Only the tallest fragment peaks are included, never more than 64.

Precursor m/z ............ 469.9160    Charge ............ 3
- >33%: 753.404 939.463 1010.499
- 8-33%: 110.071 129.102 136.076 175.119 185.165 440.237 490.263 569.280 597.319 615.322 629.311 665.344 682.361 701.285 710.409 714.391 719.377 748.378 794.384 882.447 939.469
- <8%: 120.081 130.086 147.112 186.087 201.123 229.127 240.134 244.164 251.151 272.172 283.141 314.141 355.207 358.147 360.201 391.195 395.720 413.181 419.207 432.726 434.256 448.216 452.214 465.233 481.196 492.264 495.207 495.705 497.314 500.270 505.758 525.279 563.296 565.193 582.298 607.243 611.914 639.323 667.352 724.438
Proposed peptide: LVGGAAGEALEQHR 0.99
Modified residues: none
Formula: C59H98N20O20
Theoretical neutral mass: 1406.7266 Da
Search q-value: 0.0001
Protein match: Uncharacterized protein (CHLRE_04g215750v5, A0A2K3DTR4)
Organism: Chlamydomonas reinhardtii
Observed mass: 1406.726 Da
Order not fixed by the main ion series: L1-A5, Q12-H13
Peaks accounted for: 175.119 y1+; 440.237 y3+; 569.280 y4+; 682.361 y5+; 753.404 y6+; 882.447 y7+; 939.463 y8+; 1010.499 y9+; 505.758 y9++; 665.344 y5-NH3+; 432.726 y7-H2O++; 639.323 y13-NH3++; 185.165 a2+; 186.087 internal GGA; 110.071 imm H

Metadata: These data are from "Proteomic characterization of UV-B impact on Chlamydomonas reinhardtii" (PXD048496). Taxonomy: Chlamydomonas reinhardtii. Experimental condition: material: cells, membrane-enriched pellet; treatment: control (UV-B blocked); time: 16 h; medium: High Salt Medium. Peptides were produced with trypsin as the protease. The instrument was Q Exactive HF.